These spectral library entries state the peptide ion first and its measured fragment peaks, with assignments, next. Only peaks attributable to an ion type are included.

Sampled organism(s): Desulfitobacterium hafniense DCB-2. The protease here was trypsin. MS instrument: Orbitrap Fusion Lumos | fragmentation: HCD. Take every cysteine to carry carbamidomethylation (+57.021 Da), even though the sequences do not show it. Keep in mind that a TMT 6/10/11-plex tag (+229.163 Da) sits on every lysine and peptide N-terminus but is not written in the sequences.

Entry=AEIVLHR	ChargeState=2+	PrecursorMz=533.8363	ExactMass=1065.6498
Peak | Product m/z | norm. int. (%) | ion
---: | ---: | ---: | ---:
1 | 110.07 | 51 | immonium H
2 | 112.09 | 4 | immonium R-17
3 | 157.11 | 4 | y1-18
4 | 158.09 | 11 | y1-17
5 | 175.12 | 87 | y1
6 | 223.16 | 2 | internal LH-28
7 | 230.17 | 30 | intact tag
8 | 251.15 | 8 | internal LH
9 | 273.21 | 9 | a1
10 | 295.15 | 26 | y2-17
11 | 301.21 | 12 | b1
12 | 312.18 | 10 | y2
13 | 402.26 | 9 | a2
14 | 408.24 | 9 | y3-17
15 | 425.26 | 7 | y3
16 | 430.25 | 47 | b2
17 | 446.78 | 4 | b6^2
18 | 455.29 | 4 | internal EIVL
19 | 507.31 | 3 | y4-17
20 | 515.34 | 11 | a3
21 | 524.33 | 7 | y4
22 | 525.32 | 14 | precursor-17^2
23 | 543.34 | 66 | b3
24 | 614.41 | 9 | a4
25 | 637.42 | 18 | y5
26 | 642.41 | 100 | b4
27 | 727.50 | 8 | a5
28 | 755.49 | 70 | b5
29 | 766.46 | 14 | y6
30 | 864.56 | 6 | a6
31 | 892.56 | 5 | b6
Probability: 99%

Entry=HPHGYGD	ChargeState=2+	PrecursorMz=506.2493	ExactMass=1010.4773
Peak | Product m/z | norm. int. (%) | ion
---: | ---: | ---: | ---:
1 | 110.07 | 29 | immonium H
2 | 134.05 | 4 | y1
3 | 136.08 | 18 | immonium Y
4 | 167.09 | 1 | internal HG-28
5 | 191.07 | 9 | y2
6 | 193.10 | 27 | internal GY-28
7 | 195.09 | 7 | internal HG
8 | 207.13 | 31 | internal PH-28
9 | 221.09 | 10 | internal GY
10 | 230.17 | 36 | intact tag
11 | 235.12 | 24 | internal PH
12 | 278.12 | 3 | internal GYG
13 | 292.14 | 7 | internal PHG
14 | 329.69 | 40 | b4^2
15 | 339.24 | 23 | a1
16 | 354.13 | 2 | y3
17 | 358.15 | 2 | internal HGY
18 | 367.23 | 100 | b1
19 | 393.14 | 3 | y4-18
20 | 411.22 | 3 | b5^2
21 | 439.73 | 2 | b6^2
22 | 464.29 | 6 | b2
23 | 497.24 | 3 | precursor-18^2
24 | 512.23 | 2 | internal PHGYG
25 | 530.20 | 1 | y5-18
26 | 548.21 | 7 | y5
27 | 573.35 | 6 | a3
28 | 601.35 | 9 | b3
29 | 627.26 | 2 | y6-18
30 | 645.27 | 7 | y6
31 | 658.37 | 5 | b4
Probability: 99%

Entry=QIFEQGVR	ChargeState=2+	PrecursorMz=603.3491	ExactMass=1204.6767
Peak | Product m/z | norm. int. (%) | ion
---: | ---: | ---: | ---:
1 | 112.09 | 3 | immonium R-17
2 | 120.08 | 11 | immonium F
3 | 158.09 | 9 | y1-17
4 | 175.12 | 35 | y1
5 | 230.17 | 100 | intact tag
6 | 274.19 | 4 | y2
7 | 314.18 | 5 | y3-17
8 | 330.24 | 9 | a1
9 | 358.23 | 20 | b1
10 | 443.32 | 7 | a2
11 | 459.27 | 14 | y4
12 | 471.32 | 19 | b2
13 | 594.35 | 5 | precursor-18^2
14 | 618.38 | 12 | b3
15 | 719.43 | 6 | a4
16 | 735.38 | 8 | y6
17 | 747.43 | 19 | b4
18 | 848.47 | 11 | y7
19 | 932.51 | 12 | b6
Probability: 99%

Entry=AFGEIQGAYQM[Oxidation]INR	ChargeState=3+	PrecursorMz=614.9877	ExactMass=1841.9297
Peak | Product m/z | norm. int. (%) | ion
---: | ---: | ---: | ---:
1 | 101.07 | 6 | immonium Q
2 | 102.06 | 2 | immonium E
3 | 136.08 | 21 | immonium Y
4 | 158.09 | 2 | y1-17
5 | 175.12 | 7 | y1
6 | 186.09 | 4 | internal QG
7 | 187.07 | 2 | internal GE
8 | 230.17 | 7 | intact tag
9 | 242.15 | 2 | internal IQ
10 | 272.14 | 5 | y2-17
11 | 273.21 | 4 | a1
12 | 289.16 | 7 | y2
13 | 292.13 | 5 | internal YQ
14 | 301.21 | 11 | b1
15 | 375.17 | 4 | internal M[Oxidation]IN
16 | 385.22 | 2 | y3-17
17 | 402.25 | 6 | y3
18 | 420.28 | 2 | a2
19 | 448.28 | 12 | b2
20 | 477.31 | 1 | a3
21 | 485.29 | 9 | y4-64
22 | 505.30 | 20 | b3
23 | 549.28 | 6 | y4
24 | 606.35 | 28 | a4
25 | 613.35 | 12 | y5-64
26 | 634.34 | 100 | b4
27 | 660.32 | 2 | y5-17
28 | 677.34 | 6 | y5
29 | 719.43 | 7 | a5
30 | 729.42 | 2 | b5-18
31 | 747.43 | 18 | b5
32 | 776.41 | 17 | y6-64
33 | 840.41 | 5 | y6
34 | 847.45 | 6 | y7-64
35 | 875.49 | 4 | b6
36 | 904.47 | 30 | y8-64
37 | 911.45 | 1 | y7
38 | 915.49 | 2 | b7-17
39 | 932.51 | 6 | b7
40 | 968.47 | 7 | y8
41 | 975.55 | 2 | a8
42 | 1003.55 | 3 | b8
43 | 1032.53 | 6 | y9-64
Probability: 99%